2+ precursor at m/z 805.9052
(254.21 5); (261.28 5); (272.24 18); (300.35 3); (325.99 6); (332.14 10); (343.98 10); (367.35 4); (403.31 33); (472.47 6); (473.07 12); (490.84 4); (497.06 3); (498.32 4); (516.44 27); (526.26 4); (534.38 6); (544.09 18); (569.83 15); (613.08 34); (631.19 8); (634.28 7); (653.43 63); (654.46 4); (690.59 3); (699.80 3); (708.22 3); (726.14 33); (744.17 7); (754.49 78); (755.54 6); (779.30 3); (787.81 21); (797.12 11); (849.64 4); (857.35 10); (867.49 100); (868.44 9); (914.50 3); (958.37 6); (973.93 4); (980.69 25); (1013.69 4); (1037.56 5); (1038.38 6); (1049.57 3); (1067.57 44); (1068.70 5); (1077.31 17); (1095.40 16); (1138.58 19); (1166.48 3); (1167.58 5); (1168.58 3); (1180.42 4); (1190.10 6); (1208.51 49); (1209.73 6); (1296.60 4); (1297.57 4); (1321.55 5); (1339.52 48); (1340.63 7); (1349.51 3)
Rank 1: [-17.0265]-QTMEASILTHLMPR
ID confidence: secure
Could also be: none found
Mods: cyclisation to pyroglutamate on the N-terminus
Molecular formula: C69H115N19O21S2
Precursor error: +0.1 ppm
Share of listed intensity explained: 86%
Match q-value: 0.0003
Order not fixed by the main ion series: Q1-T2, P13-R14
What each peak is: 254.21 y2-H2O, 272.24 y2, 325.99 b3-H2O, 343.98 b3, 403.31 y3, 473.07 b4, 490.84 y8 2+, 498.32 y4-H2O, 516.44 y4, 526.26 b5-H2O, 534.38 y9 2+, 544.09 b5, 569.83 y10 2+, 613.08 b6-H2O, 631.19 b6, 634.28 y11 2+, 653.43 y5, 654.46 y5 isotope, 699.80 y12 2+, 726.14 b7-H2O, 744.17 b7, 754.49 y6, 755.54 y6 isotope, 797.12 precursor-H2O 2+, 857.35 b8, 867.49 y7, 868.44 y7 isotope, 958.37 b9, 980.69 y8, 1049.57 y9-H2O, 1067.57 y9, 1068.70 y9 isotope, 1077.31 b10-H2O, 1095.40 b10, 1138.58 y10, 1208.51 b11, 1321.55 b12-H2O, 1339.52 b12, 1340.63 b12 isotope

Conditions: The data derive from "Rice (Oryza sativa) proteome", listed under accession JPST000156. The origin of the sample is Oryza sativa. Recorded for this sample: material: undifferentiated cultured cells; extract: tryptic digest. Peptides were generated by digestion with trypsin. For these measurements the instrument was LTQ Orbitrap. Fragment masses are of low resolution, good to about 0.5 m/z.